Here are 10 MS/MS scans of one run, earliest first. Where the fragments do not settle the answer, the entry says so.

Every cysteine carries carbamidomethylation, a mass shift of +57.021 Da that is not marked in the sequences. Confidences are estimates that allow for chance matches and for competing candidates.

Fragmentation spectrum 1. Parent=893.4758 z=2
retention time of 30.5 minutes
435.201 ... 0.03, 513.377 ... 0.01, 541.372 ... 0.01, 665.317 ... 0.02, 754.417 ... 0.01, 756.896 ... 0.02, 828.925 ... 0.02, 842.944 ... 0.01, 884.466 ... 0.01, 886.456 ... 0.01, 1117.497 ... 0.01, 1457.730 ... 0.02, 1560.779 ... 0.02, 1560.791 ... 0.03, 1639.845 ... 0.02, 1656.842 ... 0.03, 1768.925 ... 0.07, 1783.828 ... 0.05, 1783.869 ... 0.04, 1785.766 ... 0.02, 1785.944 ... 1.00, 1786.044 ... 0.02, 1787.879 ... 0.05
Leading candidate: KSIVLQSHLDMVCQK
Reliability: strong, 90%
Peak identities: 1785.944 = prec | 435.201 = y3 | 665.317 = y5 | 1639.845 = b14 | 1457.730 = y12 | 1117.497 = y9 | 513.377 = a5 | 541.372 = b5 | 884.466 = prec-H2O^2

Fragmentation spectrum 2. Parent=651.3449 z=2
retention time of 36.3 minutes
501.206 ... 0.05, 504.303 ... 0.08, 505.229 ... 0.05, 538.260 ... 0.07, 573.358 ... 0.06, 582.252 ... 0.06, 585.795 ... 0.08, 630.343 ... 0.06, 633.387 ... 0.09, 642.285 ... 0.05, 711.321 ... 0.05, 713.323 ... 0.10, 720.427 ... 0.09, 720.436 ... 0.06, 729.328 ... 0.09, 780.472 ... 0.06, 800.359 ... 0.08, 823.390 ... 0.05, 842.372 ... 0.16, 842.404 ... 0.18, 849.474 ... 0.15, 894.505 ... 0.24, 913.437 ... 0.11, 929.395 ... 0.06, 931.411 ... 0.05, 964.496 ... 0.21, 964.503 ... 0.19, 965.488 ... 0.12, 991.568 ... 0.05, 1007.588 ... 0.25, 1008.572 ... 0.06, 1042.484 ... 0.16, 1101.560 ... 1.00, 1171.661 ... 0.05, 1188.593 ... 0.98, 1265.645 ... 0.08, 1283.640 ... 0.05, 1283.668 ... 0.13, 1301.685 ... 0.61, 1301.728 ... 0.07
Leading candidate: ISHDEFLAELK
Reliability: very strong, 99%
Peak identities: 1101.560 = y9 | 1188.593 = y10 | 964.496 = y8 | 842.404 = b7 | 1042.484 = b9 | 849.474 = y7 | 913.437 = b8 | 729.328 = b6 | 720.427 = y6 | 585.795 = y10-H2O^2 | 582.252 = b5 | 573.358 = y5 | 711.321 = b6-H2O | 505.229 = DEFL internal

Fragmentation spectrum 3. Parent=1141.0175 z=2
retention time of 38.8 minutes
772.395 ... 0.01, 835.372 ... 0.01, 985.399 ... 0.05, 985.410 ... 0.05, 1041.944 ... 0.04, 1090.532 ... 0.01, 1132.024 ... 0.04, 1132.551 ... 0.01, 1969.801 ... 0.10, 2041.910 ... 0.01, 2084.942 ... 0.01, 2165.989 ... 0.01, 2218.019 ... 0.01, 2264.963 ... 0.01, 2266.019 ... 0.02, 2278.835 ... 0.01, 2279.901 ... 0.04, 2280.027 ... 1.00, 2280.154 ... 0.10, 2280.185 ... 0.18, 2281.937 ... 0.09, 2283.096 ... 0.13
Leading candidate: VVLPDTM(+15.99)AGCSLADGCSGEGLR
Reliability: weak, 60%
Peak identities: 1969.801 = y19 | 985.410 = y19^2 | 1132.024 = prec-H2O^2 | 1041.944 = y20^2 | 835.372 = y8 | 772.395 = b7

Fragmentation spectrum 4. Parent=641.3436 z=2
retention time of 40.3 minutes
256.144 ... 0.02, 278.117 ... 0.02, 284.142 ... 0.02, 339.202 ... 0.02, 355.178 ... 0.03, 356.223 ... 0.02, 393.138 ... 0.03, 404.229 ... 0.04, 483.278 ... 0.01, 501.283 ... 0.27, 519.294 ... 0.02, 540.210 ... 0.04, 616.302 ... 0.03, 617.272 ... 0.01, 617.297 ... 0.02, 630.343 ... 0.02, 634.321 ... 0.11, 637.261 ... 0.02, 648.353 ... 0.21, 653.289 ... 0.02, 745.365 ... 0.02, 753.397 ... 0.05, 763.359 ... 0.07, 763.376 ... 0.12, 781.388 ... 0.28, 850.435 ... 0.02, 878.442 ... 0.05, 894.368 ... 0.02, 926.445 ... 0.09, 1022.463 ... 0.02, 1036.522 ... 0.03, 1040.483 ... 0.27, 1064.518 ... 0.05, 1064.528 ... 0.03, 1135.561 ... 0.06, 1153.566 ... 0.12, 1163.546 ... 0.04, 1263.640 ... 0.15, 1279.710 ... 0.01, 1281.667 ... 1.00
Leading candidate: KLNYDFPWAK
Reliability: strong, 90%
Peak identities: 1281.667 = prec | 781.388 = b6 | 1040.483 = y8 | 501.283 = y4 | 648.353 = y5 | 763.376 = y6 | 1153.566 = y9 | 634.321 = b5 | 926.445 = y7 | 1135.561 = b9 | 1064.518 = b8 | 753.397 = a6 | 878.442 = b7 | 404.229 = y3 | 540.210 = NYDF internal | 393.138 = NYD internal | 1036.522 = a8 | 616.302 = b5-H2O | 355.178 = PWA internal | 1022.463 = y8-H2O | 519.294 = b4 | 617.297 = b5-NH3 | 745.365 = y6-H2O | 339.202 = b3-NH3

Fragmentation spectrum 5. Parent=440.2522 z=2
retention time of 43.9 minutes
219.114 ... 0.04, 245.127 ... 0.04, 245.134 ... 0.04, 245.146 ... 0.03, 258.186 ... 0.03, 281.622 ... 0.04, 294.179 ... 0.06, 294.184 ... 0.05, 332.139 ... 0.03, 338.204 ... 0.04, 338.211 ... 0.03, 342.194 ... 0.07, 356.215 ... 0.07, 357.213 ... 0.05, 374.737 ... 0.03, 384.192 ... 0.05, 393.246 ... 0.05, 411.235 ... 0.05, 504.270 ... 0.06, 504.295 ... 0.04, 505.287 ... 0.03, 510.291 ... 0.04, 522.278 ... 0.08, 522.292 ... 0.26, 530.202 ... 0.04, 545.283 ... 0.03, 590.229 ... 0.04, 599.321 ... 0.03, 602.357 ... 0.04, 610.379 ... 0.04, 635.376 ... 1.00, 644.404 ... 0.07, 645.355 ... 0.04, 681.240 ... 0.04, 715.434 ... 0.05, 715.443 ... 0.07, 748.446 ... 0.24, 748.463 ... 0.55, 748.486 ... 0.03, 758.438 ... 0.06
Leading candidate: MLIEVFK
Reliability: very strong, 98%
Peak identities: 635.376 = y5 | 748.463 = y6 | 522.292 = y4 | 356.215 = LIE internal | 294.179 = y2 | 393.246 = y3 | 245.134 = b2 | 374.737 = y6^2

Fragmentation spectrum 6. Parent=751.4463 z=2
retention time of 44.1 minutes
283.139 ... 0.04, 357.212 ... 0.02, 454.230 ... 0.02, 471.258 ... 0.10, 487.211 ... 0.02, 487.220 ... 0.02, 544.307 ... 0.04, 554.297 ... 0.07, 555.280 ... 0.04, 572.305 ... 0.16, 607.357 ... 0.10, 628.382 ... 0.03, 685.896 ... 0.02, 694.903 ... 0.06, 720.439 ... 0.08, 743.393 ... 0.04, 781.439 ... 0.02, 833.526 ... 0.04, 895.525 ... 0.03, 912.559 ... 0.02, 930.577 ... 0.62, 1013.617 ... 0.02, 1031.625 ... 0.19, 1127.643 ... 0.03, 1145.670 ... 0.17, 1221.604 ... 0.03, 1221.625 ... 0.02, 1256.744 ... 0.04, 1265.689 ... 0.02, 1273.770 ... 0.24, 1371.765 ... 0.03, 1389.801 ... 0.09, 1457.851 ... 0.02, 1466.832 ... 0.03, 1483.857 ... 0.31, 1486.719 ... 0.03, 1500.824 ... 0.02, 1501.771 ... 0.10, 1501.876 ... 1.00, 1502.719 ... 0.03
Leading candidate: IDKNTPIIFLTAR
Reliability: very strong, 99%
Peak identities: 1501.876 = prec | 930.577 = y8 | 1273.770 = y11 | 1031.625 = y9 | 1145.670 = y10 | 572.305 = b5 | 471.258 = b4 | 607.357 = y5 | 720.439 = y6 | 554.297 = b5-H2O | 694.903 = y12^2 | 555.280 = b5-NH3 | 544.307 = a5 | 833.526 = y7 | 1371.765 = y12-NH3 | 628.382 = y11-H2O^2 | 895.525 = b8 | 454.230 = b4-NH3 | 357.212 = b3 | 1013.617 = y9-H2O | 685.896 = y12-H2O^2 | 912.559 = y8-H2O

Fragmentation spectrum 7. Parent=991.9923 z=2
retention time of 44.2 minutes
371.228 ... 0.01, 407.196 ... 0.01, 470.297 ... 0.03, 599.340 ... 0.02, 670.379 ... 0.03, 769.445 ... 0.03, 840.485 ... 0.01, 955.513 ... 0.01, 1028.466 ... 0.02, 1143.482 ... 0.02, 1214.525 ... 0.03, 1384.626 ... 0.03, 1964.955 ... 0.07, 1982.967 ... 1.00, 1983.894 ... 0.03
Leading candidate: EKLVEAVADYDETLMEK
Reliability: very strong, 99%
Peak identities: 1982.967 = prec | 1214.525 = y10 | 769.445 = b7 | 670.379 = b6 | 470.297 = b4 | 1384.626 = y12 | 599.340 = b5 | 1028.466 = y8 | 1143.482 = y9 | 840.485 = b8 | 407.196 = y3 | 955.513 = b9 | 371.228 = b3

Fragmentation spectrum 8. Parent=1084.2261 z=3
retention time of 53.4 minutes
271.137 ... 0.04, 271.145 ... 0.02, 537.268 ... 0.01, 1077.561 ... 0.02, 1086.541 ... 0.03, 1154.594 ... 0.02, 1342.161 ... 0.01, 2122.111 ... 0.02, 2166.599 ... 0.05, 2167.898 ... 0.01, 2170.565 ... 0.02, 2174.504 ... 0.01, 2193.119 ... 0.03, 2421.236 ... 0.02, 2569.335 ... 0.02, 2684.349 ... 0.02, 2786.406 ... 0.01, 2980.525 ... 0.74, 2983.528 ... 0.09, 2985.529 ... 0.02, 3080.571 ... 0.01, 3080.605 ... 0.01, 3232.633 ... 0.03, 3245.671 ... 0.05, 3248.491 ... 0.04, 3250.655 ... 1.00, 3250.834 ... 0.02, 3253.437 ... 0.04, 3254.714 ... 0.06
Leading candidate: NGVPVTDFLDAEQQQYVIEETKVGGATLTK
Reliability: weak, 60%
Peak identities: 2980.525 = y27 | 271.137 = b3 | 2193.119 = y20 | 2985.529 = b28-H2O | 1154.594 = y21^2 | 2421.236 = y22 | 2122.111 = y19 | 1342.161 = y24^2

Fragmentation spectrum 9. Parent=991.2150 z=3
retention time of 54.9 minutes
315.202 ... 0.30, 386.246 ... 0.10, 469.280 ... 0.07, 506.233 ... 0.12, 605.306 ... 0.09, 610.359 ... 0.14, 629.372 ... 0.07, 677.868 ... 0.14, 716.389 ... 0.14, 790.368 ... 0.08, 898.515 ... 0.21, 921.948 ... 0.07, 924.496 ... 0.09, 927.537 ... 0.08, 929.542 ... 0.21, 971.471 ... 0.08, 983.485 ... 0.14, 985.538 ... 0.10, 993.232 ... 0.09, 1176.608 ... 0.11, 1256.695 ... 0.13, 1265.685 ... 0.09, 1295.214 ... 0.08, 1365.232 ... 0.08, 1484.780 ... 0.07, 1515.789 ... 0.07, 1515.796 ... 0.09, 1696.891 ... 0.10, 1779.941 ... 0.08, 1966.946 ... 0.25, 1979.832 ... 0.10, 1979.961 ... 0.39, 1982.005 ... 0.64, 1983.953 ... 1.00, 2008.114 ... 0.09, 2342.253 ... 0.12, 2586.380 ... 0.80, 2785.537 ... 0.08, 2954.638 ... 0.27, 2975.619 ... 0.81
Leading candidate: VASKPFFNLGDPELVTVLDKQTGLSAPK
Reliability: weak, 60%
Peak identities: 2586.380 = y24 | 315.202 = y3 | 898.515 = y17^2 | 929.542 = y9 | 2342.253 = y22 | 1176.608 = b11 | 985.538 = prec-NH3^3 | 1515.789 = b14

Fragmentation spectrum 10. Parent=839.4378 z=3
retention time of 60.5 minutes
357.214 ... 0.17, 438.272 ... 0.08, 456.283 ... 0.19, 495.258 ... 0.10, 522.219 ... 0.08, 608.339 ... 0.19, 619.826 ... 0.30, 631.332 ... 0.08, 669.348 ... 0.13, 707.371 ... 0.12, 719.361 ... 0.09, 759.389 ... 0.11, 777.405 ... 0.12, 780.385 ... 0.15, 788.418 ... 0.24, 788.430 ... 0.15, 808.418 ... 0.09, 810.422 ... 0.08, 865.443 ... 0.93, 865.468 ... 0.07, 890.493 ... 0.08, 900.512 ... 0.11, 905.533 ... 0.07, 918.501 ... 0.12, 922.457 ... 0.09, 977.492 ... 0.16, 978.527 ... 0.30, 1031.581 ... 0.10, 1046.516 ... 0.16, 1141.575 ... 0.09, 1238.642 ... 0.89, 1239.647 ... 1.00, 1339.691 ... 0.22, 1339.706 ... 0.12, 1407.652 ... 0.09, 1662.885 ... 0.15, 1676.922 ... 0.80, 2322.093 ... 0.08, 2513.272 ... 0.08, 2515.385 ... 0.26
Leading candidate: TAALVSTDFASITPYLGAELGYQK
Reliability: very strong, 99%
Peak identities: 1239.647 = y11+i | 865.443 = y8 | 1238.642 = y11 | 978.527 = y9 | 619.826 = y11^2 | 1339.691 = y12 | 608.339 = y5 | 456.283 = b5 | 357.214 = b4 | 1046.516 = b11-H2O | 977.492 = b10 | 759.389 = b8 | 495.258 = y4 | 808.418 = y7 | 438.272 = b5-H2O

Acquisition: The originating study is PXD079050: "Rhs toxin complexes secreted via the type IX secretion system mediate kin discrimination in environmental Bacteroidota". This one is from Chryseobacterium nematophagum. Experimental condition: material: culture supernatant (secreted proteins); time: overnight culture; extract: TCA precipitation. Protein cleavage by trypsin. The mass spectrometer used for acquisition was timsTOF HT.